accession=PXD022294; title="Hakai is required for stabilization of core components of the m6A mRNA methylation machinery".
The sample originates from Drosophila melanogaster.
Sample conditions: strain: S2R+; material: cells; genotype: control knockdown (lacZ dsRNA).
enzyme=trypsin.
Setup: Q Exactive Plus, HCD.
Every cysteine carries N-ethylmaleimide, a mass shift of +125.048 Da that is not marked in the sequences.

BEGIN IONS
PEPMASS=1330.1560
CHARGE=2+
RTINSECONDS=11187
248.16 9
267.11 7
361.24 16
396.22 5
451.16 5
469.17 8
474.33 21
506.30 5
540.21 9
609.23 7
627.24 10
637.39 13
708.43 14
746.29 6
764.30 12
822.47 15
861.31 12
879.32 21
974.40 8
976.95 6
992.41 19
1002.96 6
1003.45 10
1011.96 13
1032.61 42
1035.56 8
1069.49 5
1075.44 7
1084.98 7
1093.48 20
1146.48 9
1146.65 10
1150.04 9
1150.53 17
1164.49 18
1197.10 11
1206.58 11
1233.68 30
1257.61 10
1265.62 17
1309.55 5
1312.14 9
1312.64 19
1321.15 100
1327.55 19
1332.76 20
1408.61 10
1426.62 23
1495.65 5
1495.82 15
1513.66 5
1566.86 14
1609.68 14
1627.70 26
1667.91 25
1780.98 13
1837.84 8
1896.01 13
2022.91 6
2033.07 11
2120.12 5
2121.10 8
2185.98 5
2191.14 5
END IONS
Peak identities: y2 (248.16), y3 (361.24), y4 (474.33), y5 (637.39), y6 (708.43), y7 (822.47), y9 (1032.61), y10 (1146.65), y11 (1233.68), y12 (1332.76), y13 (1495.82), y14 (1566.86), y15 (1667.91), y16 (1780.98), y17 (1896.01), y18 (2033.07), y20 (2191.14), y22^2 (1197.10), y23^2 (1265.62), b2 (267.11), b4 (469.17), b5 (540.21), b6 (627.24), b7 (764.30), b8 (879.32), b9 (992.41), b11 (1164.49), b12 (1327.55), b13 (1426.62), b14 (1513.66), b15 (1627.70), b17 (1837.84), b19 (2022.91), b19^2 (1011.96), b20 (2185.98), b21^2 (1150.04), b22^2 (1206.58), b4-18 (451.16), b6-18 (609.23), b7-18 (746.29), b8-18 (861.31), b9-18 (974.40), b10-18 (1075.44), b11-18 (1146.48), b12-18 (1309.55), b13-18 (1408.61), b14-18 (1495.65), b15-18 (1609.68), b19-18^2 (1002.96), b19-17^2 (1003.45), b20-17^2 (1084.98), precursor-18^2 (1321.15), PINA internal (396.22), b21^2 M+1 (1150.53)
Ranked matches: {"EHSDASHDITAYVSNPINAYLLTK": 0.99}
Chemical formula: C117H179N31O40; Calculated mass: 2658.2926 Da; Error: +1.8 ppm; Bond coverage: 20 of 23; From protein: procollagen-proline 4-dioxygenase (PH4alphaEFB, Q9VA69); Position in protein: 70-93; Protein's organism: Drosophila melanogaster